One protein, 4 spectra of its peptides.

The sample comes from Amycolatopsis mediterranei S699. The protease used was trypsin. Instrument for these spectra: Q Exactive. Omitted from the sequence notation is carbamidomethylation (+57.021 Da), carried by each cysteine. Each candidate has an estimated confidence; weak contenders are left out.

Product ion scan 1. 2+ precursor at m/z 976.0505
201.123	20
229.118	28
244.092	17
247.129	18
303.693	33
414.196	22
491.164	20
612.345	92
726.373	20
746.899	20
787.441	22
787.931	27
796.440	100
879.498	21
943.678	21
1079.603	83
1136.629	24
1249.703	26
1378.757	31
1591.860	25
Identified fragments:
247.129: y(2)
229.118: b(2)
612.345: b(5)
879.498: b(8)
1079.603: b(10)
1136.629: b(11)
1249.703: b(12)
1378.757: b(13)
746.899: b(14)^2
1591.860: b(15)
796.440: b(15)^2
787.441: b(15)-H2O^2
787.931: b(15)-NH3^2
201.123: a(2)
244.092: internal EN
414.196: internal GLEN
Candidates:
* EVLNRPGLTVGLENVLDL - confident, 99%

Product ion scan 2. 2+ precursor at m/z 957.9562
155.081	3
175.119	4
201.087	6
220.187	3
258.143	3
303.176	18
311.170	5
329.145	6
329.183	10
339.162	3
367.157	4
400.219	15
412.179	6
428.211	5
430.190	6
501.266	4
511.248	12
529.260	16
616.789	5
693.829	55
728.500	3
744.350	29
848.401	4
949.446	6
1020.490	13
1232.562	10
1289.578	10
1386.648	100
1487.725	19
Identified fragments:
175.119: y(1)
303.176: y(3)
848.401: y(8)
949.446: y(9)
1020.490: y(10)
1232.562: y(12)
616.789: y(12)^2
1289.578: y(13)
1386.648: y(14)
693.829: y(14)^2
744.350: y(15)^2
201.087: b(2)
329.145: b(4)
428.211: b(5)
529.260: b(6)
511.248: b(6)-H2O
400.219: a(5)
501.266: a(6)
155.081: internal PG
258.143: internal GVT
329.183: internal AGVT
367.157: internal PGPD
Candidates:
* AEAGVTPGPDATTSELDGAR - confident, 99%

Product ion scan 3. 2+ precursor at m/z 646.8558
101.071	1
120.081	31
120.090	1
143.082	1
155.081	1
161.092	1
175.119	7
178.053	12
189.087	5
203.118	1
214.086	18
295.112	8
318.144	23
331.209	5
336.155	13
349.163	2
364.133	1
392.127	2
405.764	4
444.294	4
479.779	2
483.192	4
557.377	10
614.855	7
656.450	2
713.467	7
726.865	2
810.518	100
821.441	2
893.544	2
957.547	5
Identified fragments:
175.119: y(1)
331.209: y(3)
444.294: y(4)
557.377: y(5)
656.450: y(6)
713.467: y(7)
810.518: y(8)
405.764: y(8)^2
957.547: y(9)
189.087: b(2)
336.155: b(3)
483.192: b(4)
318.144: b(3)-H2O
161.092: a(2)
614.855: precursor-CH4SO^2
155.081: internal PG
295.112: internal FM[Oxidation]
120.081: immonium F
Candidates:
* TSFM[Oxidation]PGVLLGVR - confident, 99%

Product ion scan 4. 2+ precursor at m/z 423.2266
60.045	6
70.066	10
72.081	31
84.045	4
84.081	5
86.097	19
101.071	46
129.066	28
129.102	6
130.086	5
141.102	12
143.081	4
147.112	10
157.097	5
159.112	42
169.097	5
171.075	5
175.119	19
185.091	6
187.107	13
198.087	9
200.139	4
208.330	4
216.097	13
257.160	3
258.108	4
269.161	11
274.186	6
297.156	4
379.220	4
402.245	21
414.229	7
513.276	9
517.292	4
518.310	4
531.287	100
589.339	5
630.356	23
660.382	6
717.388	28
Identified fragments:
175.119: y(1)
274.186: y(2)
402.245: y(3)
531.287: y(4)
630.356: y(5)
717.388: y(6)
129.066: b(2)
216.097: b(3)
257.160: y(2)-NH3
513.276: y(4)-H2O
198.087: b(3)-H2O
297.156: b(4)-H2O
101.071: a(2)
159.112: internal SV-CO
169.097: internal SV-H2O
187.107: internal SV
258.108: internal EQ
60.045: immonium S
72.081: immonium V
84.045: immonium E-H2O
Candidates:
* GASVEQVR - confident, 99%

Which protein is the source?
4-hydroxy-tetrahydrodipicolinate reductase (dapB, A0A9R0UBM0).

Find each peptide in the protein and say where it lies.
AEAGVTPGPDATTSELDGAR (156-175), GASVEQVR (176-183), TSFMPGVLLGVR (217-228), EVLNRPGLTVGLENVLDL (229-246).

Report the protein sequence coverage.
Out of 246 residues, 58; that is 24%.